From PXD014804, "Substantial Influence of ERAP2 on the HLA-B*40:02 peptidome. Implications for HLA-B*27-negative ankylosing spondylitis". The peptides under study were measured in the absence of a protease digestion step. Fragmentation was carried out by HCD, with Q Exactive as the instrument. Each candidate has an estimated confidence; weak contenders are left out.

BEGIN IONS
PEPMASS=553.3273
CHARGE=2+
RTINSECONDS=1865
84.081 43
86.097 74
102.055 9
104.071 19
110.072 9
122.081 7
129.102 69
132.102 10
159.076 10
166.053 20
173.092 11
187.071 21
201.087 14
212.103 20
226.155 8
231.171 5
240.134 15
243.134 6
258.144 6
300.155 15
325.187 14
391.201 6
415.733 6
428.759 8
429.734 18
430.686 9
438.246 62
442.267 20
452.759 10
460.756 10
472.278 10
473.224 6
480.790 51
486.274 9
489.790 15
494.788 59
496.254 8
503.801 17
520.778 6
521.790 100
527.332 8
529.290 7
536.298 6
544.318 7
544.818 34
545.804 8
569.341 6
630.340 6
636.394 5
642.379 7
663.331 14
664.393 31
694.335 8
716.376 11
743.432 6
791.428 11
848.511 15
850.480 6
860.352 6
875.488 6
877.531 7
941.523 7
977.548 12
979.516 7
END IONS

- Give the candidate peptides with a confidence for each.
  KELRHPNIV 99%

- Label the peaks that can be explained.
  231.171,y2+
442.267,y4+
848.511,y7+
977.548,y8+
258.144,b2+
527.332,b4+
664.393,b5+
875.488,b7+
438.246,b7++
494.788,b8++
240.134,b2-H2O+
743.432,b6-H2O+
429.734,b7-NH3++
486.274,b8-NH3++
636.394,a5+
544.318,precursor-H2O++
544.818,precursor-NH3++
325.187,internal PNI
536.298,internal ELRH
84.081,K-NH3 immonium
86.097,L/I immonium
102.055,E immonium
110.072,H immonium

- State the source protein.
  Cyclin-dependent kinase 1 (CDK1, P06493), residues 56 to 64.

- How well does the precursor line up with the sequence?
  The error is -0.3 ppm, given a calculated m/z of 553.3275.

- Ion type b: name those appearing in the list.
  b2, b4, b5, b7 and b8.

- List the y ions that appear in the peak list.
  y2, y4, y7 and y8.